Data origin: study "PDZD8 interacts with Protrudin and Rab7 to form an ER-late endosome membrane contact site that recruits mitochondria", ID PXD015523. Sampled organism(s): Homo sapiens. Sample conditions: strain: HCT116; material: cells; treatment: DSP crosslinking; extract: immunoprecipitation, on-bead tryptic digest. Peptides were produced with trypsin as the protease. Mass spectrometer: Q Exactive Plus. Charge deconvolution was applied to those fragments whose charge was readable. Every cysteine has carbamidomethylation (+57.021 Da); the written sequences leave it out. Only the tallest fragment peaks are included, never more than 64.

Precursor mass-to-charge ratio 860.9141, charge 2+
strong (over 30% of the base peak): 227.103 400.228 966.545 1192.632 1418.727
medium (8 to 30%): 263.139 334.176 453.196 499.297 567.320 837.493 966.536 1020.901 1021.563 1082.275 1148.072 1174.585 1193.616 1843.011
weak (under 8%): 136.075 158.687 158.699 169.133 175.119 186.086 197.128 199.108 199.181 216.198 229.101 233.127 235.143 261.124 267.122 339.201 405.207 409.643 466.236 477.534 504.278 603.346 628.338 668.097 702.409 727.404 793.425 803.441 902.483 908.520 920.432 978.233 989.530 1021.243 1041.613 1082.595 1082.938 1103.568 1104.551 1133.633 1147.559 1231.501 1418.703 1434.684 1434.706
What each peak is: 175.119: y1+, 400.228: y4+, 499.297: y5+, 628.338: y6+, 727.404: y7+, 966.536: y10+, 1192.632: y12+, 1418.727: y14+, 339.201: internal-PAAV, 453.196: internal-EPEP
Top hit: (ac)-MEPEPEPAAVEVPAGR
Estimated probability: 99%
Alternative assignments: -
PTMs: acetylation on the N-terminus | Elemental formula: C74H117N19O26S | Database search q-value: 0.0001 | From protein: tRNA-splicing endonuclease subunit Sen54 (TSEN54, Q7Z6J9) | Position in protein: 1-16 | Neutral mass: 1719.814 Da | Residues whose order the peaks leave open: M1-E2, P3-E4, P5-E6, P7-A9, P13-G15